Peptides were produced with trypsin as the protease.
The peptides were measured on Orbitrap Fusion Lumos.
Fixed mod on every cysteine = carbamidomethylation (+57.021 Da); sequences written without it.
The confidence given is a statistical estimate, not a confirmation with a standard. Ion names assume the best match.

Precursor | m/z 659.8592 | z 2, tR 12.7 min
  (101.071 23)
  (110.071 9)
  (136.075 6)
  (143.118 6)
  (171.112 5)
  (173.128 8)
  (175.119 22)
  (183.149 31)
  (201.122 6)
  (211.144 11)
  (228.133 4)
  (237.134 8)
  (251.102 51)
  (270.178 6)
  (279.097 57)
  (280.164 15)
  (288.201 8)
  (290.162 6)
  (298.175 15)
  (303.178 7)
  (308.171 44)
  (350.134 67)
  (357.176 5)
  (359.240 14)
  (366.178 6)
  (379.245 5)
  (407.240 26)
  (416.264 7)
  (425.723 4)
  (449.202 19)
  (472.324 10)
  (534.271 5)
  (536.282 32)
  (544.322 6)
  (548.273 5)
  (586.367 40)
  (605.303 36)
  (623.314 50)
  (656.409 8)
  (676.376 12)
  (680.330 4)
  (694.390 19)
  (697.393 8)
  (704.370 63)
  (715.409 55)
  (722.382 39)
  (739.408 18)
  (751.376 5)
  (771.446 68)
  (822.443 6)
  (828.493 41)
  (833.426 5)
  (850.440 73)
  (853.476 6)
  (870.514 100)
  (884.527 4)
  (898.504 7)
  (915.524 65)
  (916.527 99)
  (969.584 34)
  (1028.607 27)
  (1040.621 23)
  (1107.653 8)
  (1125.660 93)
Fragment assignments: 175.119 -> y1 +R | 303.178 -> y3 +GA | 416.264 -> y4 +L | 544.322 -> y5 +Q | 771.446 -> y7 +LN | 870.514 -> y8 +V | 969.584 -> y9 +V | 1040.621 -> y10 +A | 279.097 -> b2 +DY | 350.134 -> b3 +A | 449.202 -> b4 +V | 548.273 -> b5 +V | 251.102 -> a2 | 101.071 -> imm(Q) | 136.075 -> imm(Y)
Putative peptide: DYAVVLNQLGAR (0.99)
Modified residues: none | Molecular formula: C58H95N17O18 | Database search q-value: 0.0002 | Neutral mass: 1317.704 Da
Looks chimeric with: AVHVESVQPLSLENLALR/3 at m/z 659.04, with 171.112 -> b2 | 288.201 -> y2 | 308.171 -> b3 | 359.240 -> y3 | 407.240 -> b4 | 472.324 -> y4 | 536.282 -> b5 | 586.367 -> y5 | 623.314 -> b6 | 715.409 -> y6 | 722.382 -> b7 | 828.493 -> y7 | 850.440 -> b8 | 915.524 -> y8 | 1028.607 -> y9 | 1125.660 -> y10